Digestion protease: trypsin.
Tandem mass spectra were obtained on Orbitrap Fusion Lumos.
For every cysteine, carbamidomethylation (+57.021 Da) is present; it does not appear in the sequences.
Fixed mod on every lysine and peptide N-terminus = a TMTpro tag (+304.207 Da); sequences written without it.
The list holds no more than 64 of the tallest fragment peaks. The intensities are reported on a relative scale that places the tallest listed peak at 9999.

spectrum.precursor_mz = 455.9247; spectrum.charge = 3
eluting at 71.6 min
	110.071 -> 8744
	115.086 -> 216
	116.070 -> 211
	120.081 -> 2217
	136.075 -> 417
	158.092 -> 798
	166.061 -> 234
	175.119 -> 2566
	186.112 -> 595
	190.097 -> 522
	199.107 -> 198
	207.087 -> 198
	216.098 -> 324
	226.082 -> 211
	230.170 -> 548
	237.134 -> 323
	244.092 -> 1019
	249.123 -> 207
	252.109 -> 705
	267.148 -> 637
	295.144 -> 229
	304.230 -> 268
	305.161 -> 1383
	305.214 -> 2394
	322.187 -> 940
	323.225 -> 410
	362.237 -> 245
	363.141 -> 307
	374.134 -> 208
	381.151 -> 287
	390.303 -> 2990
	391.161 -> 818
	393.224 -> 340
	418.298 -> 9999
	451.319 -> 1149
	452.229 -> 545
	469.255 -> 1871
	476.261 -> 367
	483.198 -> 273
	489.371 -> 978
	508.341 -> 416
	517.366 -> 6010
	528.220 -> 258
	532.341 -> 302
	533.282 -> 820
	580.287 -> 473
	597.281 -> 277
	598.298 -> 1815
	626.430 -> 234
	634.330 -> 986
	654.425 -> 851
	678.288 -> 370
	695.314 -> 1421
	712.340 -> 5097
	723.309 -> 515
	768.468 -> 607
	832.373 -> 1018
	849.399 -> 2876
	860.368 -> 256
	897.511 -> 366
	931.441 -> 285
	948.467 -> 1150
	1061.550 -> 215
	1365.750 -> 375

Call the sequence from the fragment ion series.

Neutral mass 1364.752 Da (precursor m/z 455.9247, 3+).

From the C-terminus, the y series, with water plus one proton (19.018) as its origin:
y1 175.119: +156.101 = R
y2 322.187: +147.068 = F
y3 469.255: +147.068 = F
y4 598.298: +129.043 = E
y5 712.340: +114.042 = N
y6 849.399: +137.059 = H
y7 948.467: +99.068 = V
MH+ - last y ion: 417.29 = L/I with the terminal +304.21

The b-ion series, read from the N-terminus, with a start of 1.007 (one proton):
b1 418.298: +417.291 = L/I with the terminal +304.21
b2 517.366: +99.068 = V
b3 654.425: +137.059 = H
b4 768.468: +114.043 = N
b5 897.511: +129.043 = E
Delta mass, final b ion to full peptide (MH+ minus water): 450.24 = an unread stretch

matched_peptide = LVHNEFFR; calculated_mass = 1364.753 Da. Note that the steps do not separate L from I.

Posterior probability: 99%
Fragment annotation: y1 (175.119); y2 (322.187); y3 (469.255); y4 (598.298); y5 (712.340); y6 (849.399); y7 (948.467); b1 (418.298); b2 (517.366); b3 (654.425); b4 (768.468); b5 (897.511); y1-NH3 (158.092); y2-NH3 (305.161); y3-NH3 (452.229); y4-H2O (580.287); y5-NH3 (695.314); y6-NH3 (832.373); y7-NH3 (931.441); a1 (390.303); a2 (489.371); a3 (626.430); precursor (1365.750); internal-NE-CO (216.098); internal-NE-H2O (226.082); internal-VH (237.134); internal-NE (244.092); internal-HN (252.109); internal-FF-CO (267.148); internal-FF (295.144); internal-HNE-H2O (363.141); internal-HNE (381.151); internal-NEF (391.161); internal-HNEF (528.220); immonium H (110.071); immonium F (120.081); tag ion (305.214)